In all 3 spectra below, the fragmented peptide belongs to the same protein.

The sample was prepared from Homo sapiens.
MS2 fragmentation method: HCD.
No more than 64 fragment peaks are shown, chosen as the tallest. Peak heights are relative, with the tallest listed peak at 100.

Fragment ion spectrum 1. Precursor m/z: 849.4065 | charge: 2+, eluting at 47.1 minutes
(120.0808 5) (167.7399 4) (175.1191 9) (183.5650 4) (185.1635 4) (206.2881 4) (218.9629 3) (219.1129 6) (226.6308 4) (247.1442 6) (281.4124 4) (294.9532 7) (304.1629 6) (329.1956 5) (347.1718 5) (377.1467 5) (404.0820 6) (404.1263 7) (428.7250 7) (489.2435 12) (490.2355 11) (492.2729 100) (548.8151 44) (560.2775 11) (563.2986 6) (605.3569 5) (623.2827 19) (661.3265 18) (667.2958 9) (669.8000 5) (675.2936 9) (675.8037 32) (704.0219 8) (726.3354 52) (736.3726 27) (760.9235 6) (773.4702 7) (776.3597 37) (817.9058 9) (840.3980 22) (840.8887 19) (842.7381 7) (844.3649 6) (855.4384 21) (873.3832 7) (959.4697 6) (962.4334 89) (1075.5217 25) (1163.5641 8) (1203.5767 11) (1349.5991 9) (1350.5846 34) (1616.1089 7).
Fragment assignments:
120.0808: imm F
175.1191: y1
247.1442: b2
304.1629: y2
377.1467: int. TM[+15.9949]Q
489.2435: y4
490.2355: int. TM[+15.9949]QI
560.2775: y5
623.2827: b5
661.3265: y6
667.2958: y11-NH3++
675.8037: y11++
726.3354: y12++
736.3726: b6
776.3597: y7
840.3980: parent-H2O++
840.8887: parent-NH3++
962.4334: y8
1075.5217: y9
1203.5767: y10
Best candidate: FVTM[+15.9949]QIWDTAGQER - fairly confident

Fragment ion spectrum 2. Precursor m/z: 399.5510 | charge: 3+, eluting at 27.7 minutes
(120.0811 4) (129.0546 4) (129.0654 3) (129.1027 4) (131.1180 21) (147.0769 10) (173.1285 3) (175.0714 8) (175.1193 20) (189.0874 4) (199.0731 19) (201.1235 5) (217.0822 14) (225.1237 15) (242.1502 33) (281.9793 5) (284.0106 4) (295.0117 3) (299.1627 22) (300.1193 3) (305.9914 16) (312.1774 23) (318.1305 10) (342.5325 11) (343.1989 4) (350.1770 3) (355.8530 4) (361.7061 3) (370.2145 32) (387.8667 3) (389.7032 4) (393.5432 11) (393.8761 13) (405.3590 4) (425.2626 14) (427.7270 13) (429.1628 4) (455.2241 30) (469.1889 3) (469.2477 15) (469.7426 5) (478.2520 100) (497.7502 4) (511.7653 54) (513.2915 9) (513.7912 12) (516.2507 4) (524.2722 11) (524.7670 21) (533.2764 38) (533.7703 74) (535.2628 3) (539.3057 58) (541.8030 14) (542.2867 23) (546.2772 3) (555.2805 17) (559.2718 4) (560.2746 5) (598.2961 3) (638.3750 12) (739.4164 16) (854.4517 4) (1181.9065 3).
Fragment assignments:
173.1285: int. TV-CO
175.1193: y1
189.0874: int. TD-CO
199.0731: int. TD-H2O
201.1235: int. TV
217.0822: int. TD
225.1237: b2-NH3
242.1502: b2
300.1193: int. TDT-H2O
312.1774: y2
318.1305: int. TDT
343.1989: b3
361.7061: y6-NH3++
370.2145: y6++
393.5432: parent-H2O+++
393.8761: parent-NH3+++
425.2626: y3
427.7270: y7++
469.2477: y8-H2O++
469.7426: y8-NH3++
478.2520: y8++
511.7653: b9++
533.2764: y9-H2O++
533.7703: y9-NH3++
539.3057: y4
542.2867: y9++
559.2718: b5
638.3750: y5
739.4164: y6
854.4517: y7
Best candidate: IQTDTVNLHR - confident

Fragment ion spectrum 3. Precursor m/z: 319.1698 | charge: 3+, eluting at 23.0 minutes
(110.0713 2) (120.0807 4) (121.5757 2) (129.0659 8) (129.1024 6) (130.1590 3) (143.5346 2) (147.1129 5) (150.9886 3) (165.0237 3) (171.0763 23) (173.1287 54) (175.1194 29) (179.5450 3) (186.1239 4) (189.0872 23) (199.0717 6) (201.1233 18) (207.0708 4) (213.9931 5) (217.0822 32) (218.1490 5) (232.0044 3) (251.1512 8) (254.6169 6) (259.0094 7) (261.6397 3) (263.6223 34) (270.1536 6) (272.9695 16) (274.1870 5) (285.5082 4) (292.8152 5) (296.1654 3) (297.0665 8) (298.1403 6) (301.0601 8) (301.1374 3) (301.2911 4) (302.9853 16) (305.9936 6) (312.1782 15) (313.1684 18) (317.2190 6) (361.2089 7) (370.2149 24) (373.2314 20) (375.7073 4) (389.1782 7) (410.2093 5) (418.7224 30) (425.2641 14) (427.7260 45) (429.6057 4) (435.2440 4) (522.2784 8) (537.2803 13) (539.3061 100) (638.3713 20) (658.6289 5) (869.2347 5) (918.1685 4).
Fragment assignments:
110.0713: imm H
173.1287: int. TV-CO
175.1194: y1
189.0872: a2
199.0717: b2-H2O
201.1233: int. TV
217.0822: b2
251.1512: int. LH
261.6397: y4-NH3++
270.1536: y4++
312.1782: y2
313.1684: parent-H2O+++
361.2089: y6-H2O++
370.2149: y6++
418.7224: y7-H2O++
425.2641: y3
427.7260: y7++
522.2784: y4-NH3
539.3061: y4
638.3713: y5
Best candidate: TDTVNLHR - confident

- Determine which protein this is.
  Ras-related protein Rab-9A (RAB9A, P51151).

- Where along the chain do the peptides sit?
  FVTMQIWDTAGQER (55-68), IQTDTVNLHR (183-192), TDTVNLHR (185-192).

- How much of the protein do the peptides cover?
  The peptides include 24 of the 201 residues of the protein (12%).